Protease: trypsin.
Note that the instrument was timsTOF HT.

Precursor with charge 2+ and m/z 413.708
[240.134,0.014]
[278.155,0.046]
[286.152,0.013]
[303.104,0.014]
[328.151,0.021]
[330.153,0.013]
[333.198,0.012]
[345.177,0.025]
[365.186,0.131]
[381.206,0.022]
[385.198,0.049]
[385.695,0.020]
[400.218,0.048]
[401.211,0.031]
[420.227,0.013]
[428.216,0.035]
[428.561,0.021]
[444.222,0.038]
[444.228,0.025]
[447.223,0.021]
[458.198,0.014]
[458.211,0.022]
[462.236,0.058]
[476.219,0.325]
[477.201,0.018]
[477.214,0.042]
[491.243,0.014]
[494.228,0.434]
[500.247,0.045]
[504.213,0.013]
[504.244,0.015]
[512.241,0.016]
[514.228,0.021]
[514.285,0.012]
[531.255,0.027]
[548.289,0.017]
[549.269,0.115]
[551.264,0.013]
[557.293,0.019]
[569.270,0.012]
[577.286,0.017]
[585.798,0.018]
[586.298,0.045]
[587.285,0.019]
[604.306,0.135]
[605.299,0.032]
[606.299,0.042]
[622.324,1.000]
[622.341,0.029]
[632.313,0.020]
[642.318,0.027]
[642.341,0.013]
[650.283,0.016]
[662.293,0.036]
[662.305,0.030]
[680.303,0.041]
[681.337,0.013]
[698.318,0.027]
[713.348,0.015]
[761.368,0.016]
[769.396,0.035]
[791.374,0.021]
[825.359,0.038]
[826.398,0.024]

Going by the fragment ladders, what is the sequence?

Neutral mass 825.401 Da (precursor m/z 413.708, 2+).

Reading the y ions from the C-terminus, with water plus a proton (19.018) as the start:
y2 278.155: +259.137 = a gap consistent with K + M
y3 365.186: +87.031 = S
y4 494.228: +129.042 = E
y5 622.324: +128.096 = K
y6 769.396: +147.072 = F
Whole peptide (MH+) minus the last y ion: 57.01 = G

Here is the b series, read from the N-terminus and starting from a proton (1.007):
b 333.198: +332.191 = an unresolved gap
b 462.236: +129.038 = E
b 549.269: +87.033 = S
b 680.303: +131.034 = M
Step from the last b ion to MH+ less water: 128.10 = K

With a calculated mass of 825.405 Da, GFKESMK is the matched peptide.

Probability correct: 90%
Labelled peaks: y2 278.155, y3 365.186, y4 494.228, y5 622.324, y6 769.396, y6++ 385.198, b3 333.198, b4 462.236, b5 549.269, b6 680.303, y4-H2O 476.219, y4-NH3 477.201, y5-H2O 604.306, y5-NH3 605.299, b4-H2O 444.222, b5-H2O 531.255, b6-H2O 662.293, int KES 345.177